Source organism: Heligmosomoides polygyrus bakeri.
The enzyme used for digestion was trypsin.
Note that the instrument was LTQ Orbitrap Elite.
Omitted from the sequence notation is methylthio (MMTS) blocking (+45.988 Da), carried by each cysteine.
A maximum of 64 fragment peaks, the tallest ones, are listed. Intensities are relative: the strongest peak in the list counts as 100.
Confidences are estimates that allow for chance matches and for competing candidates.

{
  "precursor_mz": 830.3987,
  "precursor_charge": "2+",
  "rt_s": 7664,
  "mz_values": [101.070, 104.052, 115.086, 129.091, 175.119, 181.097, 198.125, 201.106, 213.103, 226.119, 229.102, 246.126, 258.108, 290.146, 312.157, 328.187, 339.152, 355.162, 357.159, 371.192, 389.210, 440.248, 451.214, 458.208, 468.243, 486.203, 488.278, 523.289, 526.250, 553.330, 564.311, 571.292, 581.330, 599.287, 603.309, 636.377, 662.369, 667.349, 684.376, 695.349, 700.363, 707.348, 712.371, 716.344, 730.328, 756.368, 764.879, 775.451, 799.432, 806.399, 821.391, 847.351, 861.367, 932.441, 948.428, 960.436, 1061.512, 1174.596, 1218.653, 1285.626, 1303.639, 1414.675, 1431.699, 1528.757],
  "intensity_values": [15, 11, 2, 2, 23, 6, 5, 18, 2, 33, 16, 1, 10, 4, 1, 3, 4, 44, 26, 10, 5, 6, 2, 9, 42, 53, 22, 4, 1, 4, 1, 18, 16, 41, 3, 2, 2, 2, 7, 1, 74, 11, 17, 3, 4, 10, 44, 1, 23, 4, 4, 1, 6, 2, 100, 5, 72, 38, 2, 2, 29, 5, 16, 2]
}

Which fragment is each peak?
- y1, 175.119
- y2, 290.146
- y4, 488.278
- y5, 603.309
- y6, 700.363
- y7, 799.432
- y8, 948.428
- y9, 1061.512
- y10, 1174.596
- y11, 1303.639
- y12, 1431.699
- y13, 1528.757
- y13^2+, 764.879
- b2, 229.102
- b3, 357.159
- b4, 486.203
- b5, 599.287
- b6, 712.371
- b7, 861.367
- b8, 960.436
- y11-H2O, 1285.626
- y12-NH3, 1414.675
- y12-H2O^2+, 707.348
- y13-NH3^2+, 756.368
- b3-H2O, 339.152
- b6-NH3, 695.349
- a2, 201.106
- a4, 458.208
- a5, 571.292
- a6, 684.376
- a8, 932.441
- parent-H2O^2+, 821.391
- int PQ-CO, 198.125
- int PQ, 226.119
- int QE, 258.108
- int VPD, 312.157
- int PQE, 355.162
- int QEL, 371.192
- int PQEL, 468.243
- int PDVVD, 526.250
- int PQELI, 581.330
- int PQELIC, 730.328
- imm Q, 101.070
- imm M, 104.052

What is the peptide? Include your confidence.
MPQELICVPDVVDR, firm